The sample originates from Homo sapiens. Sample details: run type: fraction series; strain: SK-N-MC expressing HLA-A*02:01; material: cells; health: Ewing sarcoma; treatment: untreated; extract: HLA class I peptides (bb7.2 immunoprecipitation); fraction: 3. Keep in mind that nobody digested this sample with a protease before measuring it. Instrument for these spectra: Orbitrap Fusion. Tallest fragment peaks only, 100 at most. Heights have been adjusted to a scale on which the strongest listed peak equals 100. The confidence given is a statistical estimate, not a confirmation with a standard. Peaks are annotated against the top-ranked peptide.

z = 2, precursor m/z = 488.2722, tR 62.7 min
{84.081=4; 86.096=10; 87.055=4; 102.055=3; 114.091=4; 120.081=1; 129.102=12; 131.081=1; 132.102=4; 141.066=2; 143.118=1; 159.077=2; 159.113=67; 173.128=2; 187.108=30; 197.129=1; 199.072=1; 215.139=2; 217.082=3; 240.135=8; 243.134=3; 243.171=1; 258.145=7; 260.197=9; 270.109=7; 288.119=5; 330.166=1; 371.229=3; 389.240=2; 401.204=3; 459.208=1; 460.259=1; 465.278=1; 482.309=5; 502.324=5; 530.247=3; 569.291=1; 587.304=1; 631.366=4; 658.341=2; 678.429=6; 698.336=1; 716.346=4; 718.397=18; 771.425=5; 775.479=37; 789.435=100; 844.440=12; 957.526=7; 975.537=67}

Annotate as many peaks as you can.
{"132.10": "y1", "260.20": "y2", "389.24": "y3", "502.32": "y4", "631.37": "y5", "718.40": "y6", "789.44": "y7", "187.11": "b2", "258.15": "b3", "587.30": "b6", "716.35": "b7", "844.44": "b8", "114.09": "y1-H2O", "243.17": "y2-NH3", "371.23": "y3-H2O", "771.43": "y7-H2O", "240.14": "b3-H2O", "569.29": "b6-H2O", "698.34": "b7-H2O", "159.11": "a2", "975.54": "p", "131.08": "AS-CO internal", "141.07": "AS-H2O internal", "159.08": "AS internal", "199.07": "SE-H2O internal", "215.14": "EL-CO internal", "217.08": "SE internal", "243.13": "EL internal", "270.11": "ASE-H2O internal", "288.12": "ASE internal", "330.17": "SEL internal", "401.20": "ASEL internal", "459.21": "SELE internal", "84.08": "imm(K-NH3)", "86.10": "imm(L/I)", "102.06": "imm(E)"}

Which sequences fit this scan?
  SVASELEKI (confidence 99%)